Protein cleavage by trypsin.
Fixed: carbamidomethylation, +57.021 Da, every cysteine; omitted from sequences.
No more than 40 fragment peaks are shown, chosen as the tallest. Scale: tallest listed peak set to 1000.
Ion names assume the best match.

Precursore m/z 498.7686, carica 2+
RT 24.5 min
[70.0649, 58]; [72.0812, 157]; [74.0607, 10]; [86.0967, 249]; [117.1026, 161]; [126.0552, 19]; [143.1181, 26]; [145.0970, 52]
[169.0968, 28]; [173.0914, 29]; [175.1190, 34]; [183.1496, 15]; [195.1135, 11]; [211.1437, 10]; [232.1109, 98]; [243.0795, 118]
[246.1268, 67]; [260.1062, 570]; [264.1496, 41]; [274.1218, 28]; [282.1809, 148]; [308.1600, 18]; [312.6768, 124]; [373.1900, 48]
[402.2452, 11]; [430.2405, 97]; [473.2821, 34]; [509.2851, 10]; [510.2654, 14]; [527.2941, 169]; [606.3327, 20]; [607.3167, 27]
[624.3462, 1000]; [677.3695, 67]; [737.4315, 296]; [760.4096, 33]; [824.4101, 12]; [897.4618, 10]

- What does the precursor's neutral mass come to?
  995.523 Da, which is the difference m/z − 1.00728 multiplied by 2.

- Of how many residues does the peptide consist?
  Residues: 9.

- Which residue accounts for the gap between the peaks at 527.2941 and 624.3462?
  With a residue mass of 97.0528, proline (P) matches the gap of 97.0521.

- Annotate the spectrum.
  - 70.0649: imm P
- 72.0812: imm V
- 74.0607: imm T
- 86.0967: imm L/I
- 175.1190: y(1)
- 183.1496: internal LP-28
- 195.1135: internal PP
- 211.1437: internal LP
- 232.1109: a(2)
- 246.1268: internal CL-28
- 260.1062: b(2)
- 264.1496: y(5)(2+)
- 274.1218: internal CL
- 312.6768: y(6)(2+)
- 373.1900: b(3)
- 430.2405: y(4)
- 509.2851: y(5)-18
- 510.2654: y(5)-17
- 527.2941: y(5)
- 606.3327: y(6)-18
- 607.3167: y(6)-17
- 624.3462: y(6)
- 737.4315: y(7)
- 897.4618: y(8)

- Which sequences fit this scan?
  * VCLPPPGTR (confidence 99%)